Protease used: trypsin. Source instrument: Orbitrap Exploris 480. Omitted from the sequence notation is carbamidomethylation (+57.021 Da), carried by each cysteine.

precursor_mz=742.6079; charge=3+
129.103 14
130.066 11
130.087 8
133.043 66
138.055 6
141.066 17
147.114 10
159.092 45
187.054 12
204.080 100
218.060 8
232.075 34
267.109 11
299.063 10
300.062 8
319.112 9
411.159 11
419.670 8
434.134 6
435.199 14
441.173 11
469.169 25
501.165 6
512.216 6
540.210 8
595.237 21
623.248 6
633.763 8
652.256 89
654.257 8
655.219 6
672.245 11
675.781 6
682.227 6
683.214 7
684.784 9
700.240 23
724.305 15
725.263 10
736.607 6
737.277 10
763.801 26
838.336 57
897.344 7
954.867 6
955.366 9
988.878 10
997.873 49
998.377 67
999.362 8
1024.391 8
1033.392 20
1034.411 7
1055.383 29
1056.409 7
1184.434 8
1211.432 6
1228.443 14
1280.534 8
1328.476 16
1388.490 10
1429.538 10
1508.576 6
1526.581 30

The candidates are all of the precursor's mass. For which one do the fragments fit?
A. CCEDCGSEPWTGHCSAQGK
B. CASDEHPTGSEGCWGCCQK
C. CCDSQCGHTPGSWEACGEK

B

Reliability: very high, 99%
Annotated peaks:
- a2, 204.080
- y5, 652.256
- y7, 998.377
- a1, 133.043
- y6, 838.336
- y17++, 997.873
- immonium W, 159.092
- b2, 232.075
- y13, 1526.581
- y8, 1055.383
- y13++, 763.801
- b9-H2O++, 469.169
- b6, 700.240
- y4, 595.237
- y18++, 1033.392
- y11, 1328.476
- b12, 1228.443
- y3, 435.199
- y1-H2O, 129.103
- int(EH), 267.109
- y6-NH3++, 411.159
- a6, 672.245
- y17-H2O++, 988.878
- y1, 147.114
- y12, 1429.538
- b13, 1388.490
- b9, 955.366
- b3, 319.112
- y1-NH3, 130.087
- int(GC), 218.060
- y6++, 419.670
- y9, 1184.434
- b10-H2O, 1024.391
- b4, 434.134
- p-H2O+++, 736.607
- y13-H2O, 1508.576
- b6-H2O, 682.227